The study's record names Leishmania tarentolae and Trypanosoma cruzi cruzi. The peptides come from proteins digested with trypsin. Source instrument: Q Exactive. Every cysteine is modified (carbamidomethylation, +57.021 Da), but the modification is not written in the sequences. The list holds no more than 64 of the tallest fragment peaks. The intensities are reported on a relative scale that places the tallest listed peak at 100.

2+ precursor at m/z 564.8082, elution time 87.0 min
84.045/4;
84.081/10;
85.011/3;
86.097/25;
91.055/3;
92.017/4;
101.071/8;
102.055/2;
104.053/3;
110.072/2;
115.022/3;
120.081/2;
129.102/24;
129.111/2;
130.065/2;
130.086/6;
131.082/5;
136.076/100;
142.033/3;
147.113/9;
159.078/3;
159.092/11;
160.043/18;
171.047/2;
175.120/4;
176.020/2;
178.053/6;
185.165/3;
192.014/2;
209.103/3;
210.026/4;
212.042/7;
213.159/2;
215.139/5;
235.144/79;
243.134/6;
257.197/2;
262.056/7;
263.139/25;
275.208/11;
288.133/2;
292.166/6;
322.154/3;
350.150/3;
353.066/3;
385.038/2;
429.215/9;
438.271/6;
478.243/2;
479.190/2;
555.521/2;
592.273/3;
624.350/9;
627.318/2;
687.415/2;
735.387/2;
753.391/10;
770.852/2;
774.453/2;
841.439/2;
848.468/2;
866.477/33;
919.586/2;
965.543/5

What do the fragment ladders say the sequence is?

The precursor at m/z 564.8082, charge 2+, has a neutral mass of 1127.602 Da.

y-ion ladder, read starting at the C-terminus, from H2O plus a proton (19.018):
y1 147.113: +128.095 = K
y2 275.208: +128.095 = K
y3 438.271: +163.063 = Y
y4 624.350: +186.079 = W
y5 753.391: +129.041 = E
y6 866.477: +113.086 = L/I
y7 965.543: +99.066 = V
The last y ion falls 163.07 short of MH+, which corresponds to Y

The peptide in the match is YVLEWYKK, at 1127.602 Da by calculation. Caveat: nothing in these steps tells L from I.

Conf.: high
What each peak is:
147.113 → y1
275.208 → y2
438.271 → y3
624.350 → y4
753.391 → y5
866.477 → y6
965.543 → y7
263.139 → b2
129.102 → y1-H2O
130.086 → y1-NH3
257.197 → y2-H2O
735.387 → y5-H2O
848.468 → y6-H2O
235.144 → a2
185.165 → internal VL-CO
213.159 → internal VL
215.139 → internal LE-CO
243.134 → internal LE
292.166 → internal YK
322.154 → internal WY-CO
350.150 → internal WY
429.215 → internal LEW
478.243 → internal WYK
479.190 → internal EWY
592.273 → internal LEWY
84.045 → immonium E-H2O
84.081 → immonium K-NH3
86.097 → immonium L/I
102.055 → immonium E
136.076 → immonium Y
159.092 → immonium W